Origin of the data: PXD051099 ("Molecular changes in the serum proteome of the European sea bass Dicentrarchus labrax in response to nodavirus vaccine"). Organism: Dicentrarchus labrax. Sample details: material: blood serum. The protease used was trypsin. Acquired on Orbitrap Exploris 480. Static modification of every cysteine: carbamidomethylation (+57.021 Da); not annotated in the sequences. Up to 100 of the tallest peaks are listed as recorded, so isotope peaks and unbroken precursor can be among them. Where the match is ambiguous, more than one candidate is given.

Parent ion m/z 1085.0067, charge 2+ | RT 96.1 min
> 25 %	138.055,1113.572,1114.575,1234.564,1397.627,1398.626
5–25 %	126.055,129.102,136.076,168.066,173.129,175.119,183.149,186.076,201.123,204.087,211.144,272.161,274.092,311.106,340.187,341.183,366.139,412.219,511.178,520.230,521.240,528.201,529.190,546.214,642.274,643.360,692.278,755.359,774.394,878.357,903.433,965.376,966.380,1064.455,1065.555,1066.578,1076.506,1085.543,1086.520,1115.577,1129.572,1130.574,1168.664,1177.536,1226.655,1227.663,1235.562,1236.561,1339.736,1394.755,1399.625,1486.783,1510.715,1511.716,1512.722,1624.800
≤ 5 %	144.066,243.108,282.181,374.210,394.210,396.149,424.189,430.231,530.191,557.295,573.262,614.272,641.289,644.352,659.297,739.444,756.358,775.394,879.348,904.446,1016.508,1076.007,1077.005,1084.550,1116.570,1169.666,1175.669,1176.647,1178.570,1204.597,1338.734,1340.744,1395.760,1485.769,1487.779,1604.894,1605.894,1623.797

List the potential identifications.
QNSTDIIYGLVSWGDQCGR
Estimated confidence: 99%

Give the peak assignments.
136.076: immonium Y | 175.119: y1 | 243.108: b2 | 520.230: y4 | 528.201: b5-H2O | 529.190: b5-NH3 | 530.191: b5-NH3 13C | 546.214: b5 | 641.289: b6-H2O | 642.274: b6-NH3 | 659.297: b6 | 692.278: y6 | 755.359: b7-NH3 | 756.358: b7-NH3 13C | 878.357: y7 | 965.376: y8 | 966.380: y8 13C | 1064.455: y9 | 1076.007: precursor-H2O 2+ | 1076.506: precursor-H2O 2+ 13C | 1077.005: precursor-H2O 2+ 13C2 | 1177.536: y10 | 1234.564: y11 | 1235.562: y11 13C | 1236.561: y11 13C2 | 1397.627: y12 | 1398.626: y12 13C | 1399.625: y12 13C2 | 1510.715: y13 | 1511.716: y13 13C | 1512.722: y13 13C2 | 1623.797: y14 | 1624.800: y14 13C
Likely also present: SIASAPALIKSEPEPIYM(ox)LIPLEMPSANVR (3+), giving 201.123: b2 | 272.161: b3 | 430.231: b5 | 774.394: y7 | 903.433: y8 | 1113.572: y10 | 1168.664: b12 | 1226.655: y11 | 1339.736: y12 | 1394.755: b14 | 1486.783: y13 | 1604.894: b16